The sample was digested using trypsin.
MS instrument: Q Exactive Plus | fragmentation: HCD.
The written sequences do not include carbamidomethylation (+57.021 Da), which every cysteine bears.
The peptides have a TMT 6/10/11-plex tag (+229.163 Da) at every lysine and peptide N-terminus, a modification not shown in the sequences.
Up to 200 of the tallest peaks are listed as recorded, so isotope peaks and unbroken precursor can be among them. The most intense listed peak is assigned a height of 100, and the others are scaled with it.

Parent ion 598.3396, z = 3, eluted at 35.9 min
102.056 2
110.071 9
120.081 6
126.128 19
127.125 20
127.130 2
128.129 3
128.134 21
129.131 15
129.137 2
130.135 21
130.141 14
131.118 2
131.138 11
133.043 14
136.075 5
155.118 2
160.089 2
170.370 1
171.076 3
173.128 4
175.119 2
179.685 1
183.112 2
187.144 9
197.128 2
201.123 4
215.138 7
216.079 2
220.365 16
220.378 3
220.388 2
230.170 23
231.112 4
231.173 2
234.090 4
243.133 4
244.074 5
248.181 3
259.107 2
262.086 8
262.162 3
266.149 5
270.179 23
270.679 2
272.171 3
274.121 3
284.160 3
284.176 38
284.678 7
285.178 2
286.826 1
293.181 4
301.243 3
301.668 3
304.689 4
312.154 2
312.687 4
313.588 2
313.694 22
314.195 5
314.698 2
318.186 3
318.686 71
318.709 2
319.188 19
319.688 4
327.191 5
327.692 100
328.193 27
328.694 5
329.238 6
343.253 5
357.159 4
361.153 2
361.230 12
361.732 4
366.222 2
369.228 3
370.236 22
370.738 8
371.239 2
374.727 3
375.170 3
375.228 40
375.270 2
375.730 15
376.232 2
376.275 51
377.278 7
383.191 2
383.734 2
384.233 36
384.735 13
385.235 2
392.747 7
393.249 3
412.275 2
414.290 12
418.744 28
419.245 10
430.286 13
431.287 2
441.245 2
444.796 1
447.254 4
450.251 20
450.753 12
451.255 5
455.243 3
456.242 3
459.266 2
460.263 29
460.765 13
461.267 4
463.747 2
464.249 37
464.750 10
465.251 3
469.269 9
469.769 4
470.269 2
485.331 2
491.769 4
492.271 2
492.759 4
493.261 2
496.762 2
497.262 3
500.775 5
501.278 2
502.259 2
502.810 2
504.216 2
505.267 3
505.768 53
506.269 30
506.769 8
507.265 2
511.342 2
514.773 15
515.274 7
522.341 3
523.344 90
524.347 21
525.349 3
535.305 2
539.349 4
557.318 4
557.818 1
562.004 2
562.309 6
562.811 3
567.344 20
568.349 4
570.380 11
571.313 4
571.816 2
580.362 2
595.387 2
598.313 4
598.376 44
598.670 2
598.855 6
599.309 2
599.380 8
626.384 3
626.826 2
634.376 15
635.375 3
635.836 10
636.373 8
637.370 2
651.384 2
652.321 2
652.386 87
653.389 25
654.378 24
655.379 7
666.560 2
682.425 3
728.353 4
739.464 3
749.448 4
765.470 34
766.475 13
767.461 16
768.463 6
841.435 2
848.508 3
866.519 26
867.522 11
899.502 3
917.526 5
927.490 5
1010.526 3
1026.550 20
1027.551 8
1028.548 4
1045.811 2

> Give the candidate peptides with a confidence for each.
1. VTHSLCTLEFK (prob. 0.99)

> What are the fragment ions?
376.275 (y1), 523.344 (y2), 652.386 (y3), 765.470 (y4), 866.519 (y5), 1026.550 (y6), 329.238 (b1), 430.286 (b2), 567.344 (b3), 284.176 (b3(2+)), 654.378 (b4), 327.692 (b4(2+)), 767.461 (b5), 384.233 (b5(2+)), 927.490 (b6), 464.249 (b6(2+)), 514.773 (b7(2+)), 571.313 (b8(2+)), 635.836 (b9(2+)), 634.376 (y3-H2O), 318.186 (y3-NH3(2+)), 374.727 (y4-NH3(2+)), 848.508 (y5-H2O), 505.267 (y6-NH3(2+)), 412.275 (b2-H2O), 318.686 (b4-H2O(2+)), 749.448 (b5-H2O), 375.228 (b5-H2O(2+)), 455.243 (b6-H2O(2+)), 1010.526 (b7-H2O), 505.768 (b7-H2O(2+)), 562.309 (b8-H2O(2+)), 626.826 (b9-H2O(2+)), 301.243 (a1), 539.349 (a3), 626.384 (a4), 739.464 (a5), 899.502 (a6), 173.128 (int. SL-CO), 183.112 (int. SL-H2O), 187.144 (int. TL-CO), 197.128 (int. TL-H2O), 201.123 (int. SL), 215.138 (int. TL), 234.090 (int. CT-CO), 243.133 (int. LE), 244.074 (int. CT-H2O), 262.086 (int. CT), 274.121 (int. LC), 357.159 (int. LCT-H2O), 361.153 (int. SLC), 375.170 (int. LCT), 504.216 (int. CTLE), 102.056 (imm. E), 110.071 (imm. H), 120.081 (imm. F), 133.043 (imm. C(cam)), 230.170 (whole tag), 126.128 (reporter), 127.125 (reporter), 127.130 (reporter), 128.129 (reporter), 128.134 (reporter), 129.131 (reporter), 129.137 (reporter), 130.135 (reporter), 130.141 (reporter), 131.138 (reporter), 231.173 (whole tag 13C), 284.678 (b3(2+) 13C), 285.178 (b3(2+) 13C2), 319.188 (b4-H2O(2+) 13C), 319.688 (b4-H2O(2+) 13C2), 328.193 (b4(2+) 13C), 328.694 (b4(2+) 13C2), 375.730 (b5-H2O(2+) 13C), 376.232 (b5-H2O(2+) 13C2), 377.278 (y1 13C), 384.735 (b5(2+) 13C), 385.235 (b5(2+) 13C2), 431.287 (b2 13C), 464.750 (b6(2+) 13C), 465.251 (b6(2+) 13C2), 506.269 (b7-H2O(2+) 13C), 506.769 (b7-H2O(2+) 13C2), 515.274 (b7(2+) 13C), 524.347 (y2 13C), 525.349 (y2 13C2), 562.811 (b8-H2O(2+) 13C), 568.349 (b3 13C), 571.816 (b8(2+) 13C), 635.375 (y3-H2O 13C), 653.389 (y3 13C), 655.379 (b4 13C), 766.475 (y4 13C), 768.463 (b5 13C), 867.522 (y5 13C), 1027.551 (y6 13C), 1028.548 (y6 13C2)

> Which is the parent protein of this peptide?
Glutamine--tRNA ligase (glnS, A0ABX6NML9), residues 229 to 239.

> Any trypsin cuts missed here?
None.